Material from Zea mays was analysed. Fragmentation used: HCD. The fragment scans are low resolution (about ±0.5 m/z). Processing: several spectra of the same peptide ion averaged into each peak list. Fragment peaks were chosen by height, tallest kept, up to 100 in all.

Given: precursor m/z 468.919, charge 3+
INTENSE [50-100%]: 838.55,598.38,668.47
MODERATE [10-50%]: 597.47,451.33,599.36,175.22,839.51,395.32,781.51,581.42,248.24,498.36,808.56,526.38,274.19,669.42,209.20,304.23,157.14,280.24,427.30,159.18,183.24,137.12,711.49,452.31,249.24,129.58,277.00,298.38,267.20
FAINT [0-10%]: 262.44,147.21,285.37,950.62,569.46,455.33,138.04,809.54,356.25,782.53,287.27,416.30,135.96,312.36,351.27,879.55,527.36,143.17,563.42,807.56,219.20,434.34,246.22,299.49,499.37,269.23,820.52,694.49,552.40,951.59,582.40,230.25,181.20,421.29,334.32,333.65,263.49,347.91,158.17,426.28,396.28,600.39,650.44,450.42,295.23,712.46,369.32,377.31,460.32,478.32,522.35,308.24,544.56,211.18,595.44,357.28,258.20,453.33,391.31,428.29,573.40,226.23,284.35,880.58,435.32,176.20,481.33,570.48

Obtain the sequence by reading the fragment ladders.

Precursor m/z 468.919, charge 3+, neutral mass 1403.735 Da.

The y-ion series, read from the C-terminus, with a start of 19.018 (water plus a proton):
y1 175.22: +156.20 = R
y2 304.23: +129.01 = E
y3 451.33: +147.10 = F
y4 598.38: +147.05 = F
y5 711.49: +113.11 = L/I
y6 808.56: +97.07 = P
y7 879.55: +70.99 = A
y8 950.62: +71.07 = A
From the final y ion to the full peptide (MH+): 454.12 = residues not identified by this step

b series, read from the N-terminus, starting from a proton (1.007):
b ion 455.33: +454.32 = residues not identified by this step
b ion 526.38: +71.05 = A
b ion 597.47: +71.09 = A
b ion 807.56: +210.09 = a gap (could be L/I + P, in either order)

What the steps support is <454.32>AAPLFFER; they leave the rest open. I and L are not distinguished.

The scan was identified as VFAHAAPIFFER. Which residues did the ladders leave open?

454.32: VFAH, 454.233 by calculation
Whole peptide: calculated 1403.735 Da, measured 1403.735.

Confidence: 0.99
Labelled peaks:
mz,ion
157.14,y1-18
175.22,y1
219.20,a2
287.27,y2-17
304.23,y2
395.32,b8-18^2
427.30,a4
451.33,y3
452.31,y3+i
455.33,b4
498.36,a5
526.38,b5
527.36,b5+i
597.47,b6
598.38,y4
599.36,y4+i
711.49,y5
712.46,y5+i
807.56,b8
808.56,y6
809.54,y6+i
879.55,y7
880.58,y7+i
950.62,y8
951.59,y8+i